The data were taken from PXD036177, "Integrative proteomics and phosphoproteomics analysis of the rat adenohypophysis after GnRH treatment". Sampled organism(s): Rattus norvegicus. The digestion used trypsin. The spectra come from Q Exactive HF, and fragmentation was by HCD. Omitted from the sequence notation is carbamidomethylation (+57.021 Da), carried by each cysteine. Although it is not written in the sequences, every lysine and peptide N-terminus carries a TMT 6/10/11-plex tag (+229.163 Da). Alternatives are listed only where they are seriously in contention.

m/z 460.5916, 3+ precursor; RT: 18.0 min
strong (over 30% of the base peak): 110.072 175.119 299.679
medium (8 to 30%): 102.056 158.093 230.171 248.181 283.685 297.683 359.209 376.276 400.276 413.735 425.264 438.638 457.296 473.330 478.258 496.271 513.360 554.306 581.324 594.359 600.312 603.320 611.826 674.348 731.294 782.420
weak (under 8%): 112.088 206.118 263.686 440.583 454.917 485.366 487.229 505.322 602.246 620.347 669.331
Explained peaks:
175.119 y1 +R
425.264 y3 +IH
554.306 y4 +E
669.331 y5 +D
782.420 y6 +L
299.679 b3++ +RPD
413.735 b5++ +LD
478.258 b6++ +E
603.320 b8++ +IH
158.093 y1-NH3
581.324 b3-NH3
454.917 p-NH3+++
102.056 Imm-E
110.072 Imm-H
112.088 Imm-R-NH3
230.171 intact tag
Sequence: RPDLDEIHR 99%
Modified residues: only the fixed ones; Formula: C56[13C]4H99N18[15N]O18; Mass error: +0.7 ppm; Intensity explained: 56%; Bonds covered: 5 of 8; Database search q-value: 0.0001; Precursor neutral mass: 1378.753 Da